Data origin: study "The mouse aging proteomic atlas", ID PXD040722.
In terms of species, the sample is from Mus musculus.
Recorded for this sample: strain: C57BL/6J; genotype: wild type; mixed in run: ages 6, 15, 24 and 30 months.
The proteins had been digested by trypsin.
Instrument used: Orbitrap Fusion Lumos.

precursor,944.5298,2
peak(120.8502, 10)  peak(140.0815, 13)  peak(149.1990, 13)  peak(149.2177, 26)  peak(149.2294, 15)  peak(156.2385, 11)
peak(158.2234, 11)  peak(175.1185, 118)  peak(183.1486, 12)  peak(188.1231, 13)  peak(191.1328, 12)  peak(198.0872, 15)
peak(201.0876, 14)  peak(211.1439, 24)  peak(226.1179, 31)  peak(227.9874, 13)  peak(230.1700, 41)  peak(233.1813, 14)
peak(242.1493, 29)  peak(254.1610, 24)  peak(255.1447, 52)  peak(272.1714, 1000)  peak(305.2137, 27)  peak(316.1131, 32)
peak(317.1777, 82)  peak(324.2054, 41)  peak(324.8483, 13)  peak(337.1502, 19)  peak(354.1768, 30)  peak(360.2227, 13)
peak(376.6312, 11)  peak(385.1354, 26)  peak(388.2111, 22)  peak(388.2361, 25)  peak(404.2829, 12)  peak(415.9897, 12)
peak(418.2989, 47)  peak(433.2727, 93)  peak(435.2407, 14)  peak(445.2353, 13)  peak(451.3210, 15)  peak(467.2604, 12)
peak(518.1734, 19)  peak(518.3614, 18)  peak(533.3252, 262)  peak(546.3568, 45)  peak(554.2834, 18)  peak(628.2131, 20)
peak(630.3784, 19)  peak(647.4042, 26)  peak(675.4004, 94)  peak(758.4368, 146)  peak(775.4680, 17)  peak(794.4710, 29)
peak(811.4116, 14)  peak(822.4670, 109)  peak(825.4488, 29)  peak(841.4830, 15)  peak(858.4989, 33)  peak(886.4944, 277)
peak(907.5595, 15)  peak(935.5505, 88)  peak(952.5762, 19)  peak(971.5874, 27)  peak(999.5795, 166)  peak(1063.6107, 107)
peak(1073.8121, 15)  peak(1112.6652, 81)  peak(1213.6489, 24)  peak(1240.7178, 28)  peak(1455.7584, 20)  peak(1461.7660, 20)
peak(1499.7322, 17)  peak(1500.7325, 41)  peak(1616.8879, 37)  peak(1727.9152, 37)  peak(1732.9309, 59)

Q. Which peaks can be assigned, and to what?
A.
175.1185,y1 +R
272.1714,y2 +P
825.4488,y7
1213.6489,y10 +FLQ
433.2727,b1 +(tmtpro)-Q
546.3568,b2 +L
675.4004,b3 +E
822.4670,b4 +F
935.5505,b5 +L
1063.6107,b6 +Q
1616.8879,b11
254.1610,y2-H2O
255.1447,y2-NH3
518.3614,a2
647.4042,a3
794.4710,a4
907.5595,a5
183.1486,int PL-CO
211.1439,int PL
226.1179,int QP
242.1493,int LQ
554.2834,int PLVED
305.2137,whole tag

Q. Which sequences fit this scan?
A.
#1 (tmtpro)-QLEFLQPLVEDPR (almost certain, 99%)

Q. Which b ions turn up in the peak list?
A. b1, b2, b3, b4, b5, b6 and b11.